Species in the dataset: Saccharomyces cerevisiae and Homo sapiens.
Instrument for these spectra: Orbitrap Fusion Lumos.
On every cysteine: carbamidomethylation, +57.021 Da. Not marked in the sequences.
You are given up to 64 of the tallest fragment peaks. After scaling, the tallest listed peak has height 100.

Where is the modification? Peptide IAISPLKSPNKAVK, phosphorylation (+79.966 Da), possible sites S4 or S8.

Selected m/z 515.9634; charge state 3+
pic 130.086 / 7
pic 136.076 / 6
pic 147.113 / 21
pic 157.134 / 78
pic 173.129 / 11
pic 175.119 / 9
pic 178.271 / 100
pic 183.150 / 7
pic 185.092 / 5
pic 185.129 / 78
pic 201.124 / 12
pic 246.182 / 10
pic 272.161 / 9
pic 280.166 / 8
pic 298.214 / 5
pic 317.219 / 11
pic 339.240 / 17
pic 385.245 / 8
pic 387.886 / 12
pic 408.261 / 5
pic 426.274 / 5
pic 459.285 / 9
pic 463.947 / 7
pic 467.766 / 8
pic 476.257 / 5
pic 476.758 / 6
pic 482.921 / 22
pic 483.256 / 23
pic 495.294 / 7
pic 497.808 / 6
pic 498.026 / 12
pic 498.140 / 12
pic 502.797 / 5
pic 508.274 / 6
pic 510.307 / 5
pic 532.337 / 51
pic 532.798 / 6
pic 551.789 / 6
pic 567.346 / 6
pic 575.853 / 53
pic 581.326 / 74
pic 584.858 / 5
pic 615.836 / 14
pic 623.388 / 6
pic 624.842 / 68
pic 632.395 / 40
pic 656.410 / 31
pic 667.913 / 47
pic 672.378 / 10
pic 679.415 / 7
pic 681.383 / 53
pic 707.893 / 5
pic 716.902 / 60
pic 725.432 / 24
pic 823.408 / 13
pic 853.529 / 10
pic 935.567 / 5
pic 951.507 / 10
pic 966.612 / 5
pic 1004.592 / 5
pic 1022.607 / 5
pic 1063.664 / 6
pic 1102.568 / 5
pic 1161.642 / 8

The modification resides on S8; written in full, IAISPLKS(ph)PNKAVK. The signal assigned to y10++ at 581.326, y7 at 823.408 and y8 at 951.507 is compatible with S8 and not with S4.

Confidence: 0.99
Identified fragments:
mz,ion
147.113,y1 +K
246.182,y2 +V
317.219,y3 +A
656.410,y6 +PNK
823.408,y7 +S(ph)
951.507,y8 +K
476.257,y8++
532.798,y9++ +L
1161.642,y10 +P
581.326,y10++
624.842,y11++ +S
681.383,y12++ +I
716.902,y13++ +A
185.129,b2 +IA
298.214,b3 +I
385.245,b4 +S
130.086,y1-NH3
725.432,y7-H3PO4
853.529,y8-H3PO4
966.612,y9-H3PO4
1063.664,y10-H3PO4
532.337,y10-H3PO4++
575.853,y11-H3PO4++
615.836,y11-H2O++
632.395,y12-H3PO4++
672.378,y12-H2O++
667.913,y13-H3PO4++
707.893,y13-H2O++
157.134,a2
173.129,internal-IS-CO
185.092,internal-SP
201.124,internal-IS
272.161,internal-AIS
339.240,internal-PLK
426.274,internal-SPLK
510.307,internal-PNKAV